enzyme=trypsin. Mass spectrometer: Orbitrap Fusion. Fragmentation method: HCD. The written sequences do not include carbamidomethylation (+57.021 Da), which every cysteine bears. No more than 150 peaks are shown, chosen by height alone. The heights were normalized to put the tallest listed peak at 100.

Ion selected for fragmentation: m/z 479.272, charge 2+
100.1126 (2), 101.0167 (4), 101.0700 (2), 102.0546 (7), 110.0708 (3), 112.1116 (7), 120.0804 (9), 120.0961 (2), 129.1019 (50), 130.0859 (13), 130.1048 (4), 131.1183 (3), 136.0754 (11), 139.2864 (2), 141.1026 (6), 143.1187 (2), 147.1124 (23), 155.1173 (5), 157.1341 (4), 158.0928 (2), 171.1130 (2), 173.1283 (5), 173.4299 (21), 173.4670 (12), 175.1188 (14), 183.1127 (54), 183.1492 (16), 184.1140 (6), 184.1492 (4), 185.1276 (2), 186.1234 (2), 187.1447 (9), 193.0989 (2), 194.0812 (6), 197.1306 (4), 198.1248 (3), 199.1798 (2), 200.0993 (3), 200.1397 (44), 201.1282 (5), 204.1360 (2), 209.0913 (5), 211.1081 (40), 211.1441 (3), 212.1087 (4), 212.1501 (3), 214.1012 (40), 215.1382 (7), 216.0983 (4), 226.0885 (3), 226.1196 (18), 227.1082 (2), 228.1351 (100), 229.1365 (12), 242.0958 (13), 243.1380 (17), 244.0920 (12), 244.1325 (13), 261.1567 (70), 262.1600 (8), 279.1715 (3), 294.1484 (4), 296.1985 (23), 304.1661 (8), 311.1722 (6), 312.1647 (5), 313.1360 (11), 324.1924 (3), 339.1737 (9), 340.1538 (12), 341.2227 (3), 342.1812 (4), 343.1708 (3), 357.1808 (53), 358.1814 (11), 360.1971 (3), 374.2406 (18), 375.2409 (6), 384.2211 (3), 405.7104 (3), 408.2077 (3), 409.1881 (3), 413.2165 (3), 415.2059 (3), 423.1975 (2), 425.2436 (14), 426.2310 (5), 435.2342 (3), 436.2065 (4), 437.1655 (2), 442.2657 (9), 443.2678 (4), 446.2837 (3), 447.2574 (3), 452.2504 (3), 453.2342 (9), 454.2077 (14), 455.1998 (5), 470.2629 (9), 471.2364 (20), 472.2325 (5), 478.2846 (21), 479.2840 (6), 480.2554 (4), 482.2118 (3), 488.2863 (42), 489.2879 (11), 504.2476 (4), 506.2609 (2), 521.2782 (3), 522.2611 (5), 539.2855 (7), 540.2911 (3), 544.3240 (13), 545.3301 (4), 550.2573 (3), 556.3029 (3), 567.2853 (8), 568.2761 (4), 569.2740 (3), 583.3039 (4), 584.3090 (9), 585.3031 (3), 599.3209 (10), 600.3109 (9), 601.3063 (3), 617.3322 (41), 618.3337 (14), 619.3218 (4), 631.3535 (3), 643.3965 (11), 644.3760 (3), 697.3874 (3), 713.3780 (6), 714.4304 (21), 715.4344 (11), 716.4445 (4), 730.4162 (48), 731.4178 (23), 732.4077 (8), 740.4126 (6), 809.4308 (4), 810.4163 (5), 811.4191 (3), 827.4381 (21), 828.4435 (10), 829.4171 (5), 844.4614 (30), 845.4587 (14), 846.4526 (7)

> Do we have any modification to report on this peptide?
No, none.

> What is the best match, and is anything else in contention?
LNLENINK [0.99]

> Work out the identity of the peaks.
147.1124 = y1; 261.1567 = y2; 374.2406 = y3; 488.2863 = y4; 617.3322 = y5; 730.4162 = y6; 844.4614 = y7; 228.1351 = b2; 341.2227 = b3; 470.2629 = b4; 584.3090 = b5; 697.3874 = b6; 129.1019 = y1-H2O; 130.0859 = y1-NH3; 244.1325 = y2-NH3; 599.3209 = y5-H2O; 600.3109 = y5-NH3; 713.3780 = y6-NH3; 827.4381 = y7-NH3; 211.1081 = b2-NH3; 324.1924 = b3-NH3; 452.2504 = b4-H2O; 453.2342 = b4-NH3; 567.2853 = b5-NH3; 200.1397 = a2; 442.2657 = a4; 216.0983 = int. EN-CO; 244.0920 = int. EN; 342.1812 = int. NIN; 357.1808 = int. NLE; 102.0546 = Imm-E; 130.1048 = y1-H2O isotope; 229.1365 = b2 isotope; 262.1600 = y2 isotope; 358.1814 = int. NLE isotope; 375.2409 = y3 isotope; 443.2678 = a4 isotope; 489.2879 = y4 isotope; 618.3337 = y5 isotope; 731.4178 = y6 isotope; 828.4435 = y7-NH3 isotope; 845.4587 = y7 isotope